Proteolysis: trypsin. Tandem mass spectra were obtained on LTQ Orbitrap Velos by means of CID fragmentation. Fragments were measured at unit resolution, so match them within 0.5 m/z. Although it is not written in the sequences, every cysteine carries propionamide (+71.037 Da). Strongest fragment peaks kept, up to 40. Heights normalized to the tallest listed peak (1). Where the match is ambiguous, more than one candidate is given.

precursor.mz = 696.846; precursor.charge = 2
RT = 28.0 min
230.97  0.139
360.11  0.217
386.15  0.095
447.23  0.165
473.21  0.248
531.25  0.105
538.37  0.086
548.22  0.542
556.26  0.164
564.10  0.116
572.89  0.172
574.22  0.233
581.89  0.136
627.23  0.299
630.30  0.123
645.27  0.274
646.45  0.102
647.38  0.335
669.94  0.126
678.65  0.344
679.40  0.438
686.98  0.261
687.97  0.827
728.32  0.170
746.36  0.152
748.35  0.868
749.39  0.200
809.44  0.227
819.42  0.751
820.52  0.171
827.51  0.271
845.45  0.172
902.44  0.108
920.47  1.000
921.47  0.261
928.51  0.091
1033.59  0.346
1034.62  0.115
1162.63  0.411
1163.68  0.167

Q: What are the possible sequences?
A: TEELTATVTEGNK
Confidence: 99%

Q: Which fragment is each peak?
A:
920.47: y9+
748.35: y7+
687.97: prec-H2O++
819.42: y8+
548.22: y5+
1162.63: y11+
1033.59: y10+
647.38: y6+
627.23: b6-H2O+
645.27: b6+
921.47: y9+ iso1
473.21: b4+
574.22: b5+
360.11: b3+
749.39: y7+ iso1
572.89: y11-H2O++
845.45: b8+
820.52: y8+ iso1
728.32: b7-H2O+
1163.68: y11+ iso1
447.23: y4+
556.26: b5-H2O+
746.36: b7+
230.97: b2+
581.89: y11++
630.30: y6-NH3+
1034.62: y10+ iso1
902.44: y9-H2O+
531.25: y5-NH3+
928.51: b9-H2O+

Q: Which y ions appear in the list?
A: y4, y5, y6, y7, y8, y9, y10 and y11.

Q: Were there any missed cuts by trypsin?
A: No missed sites.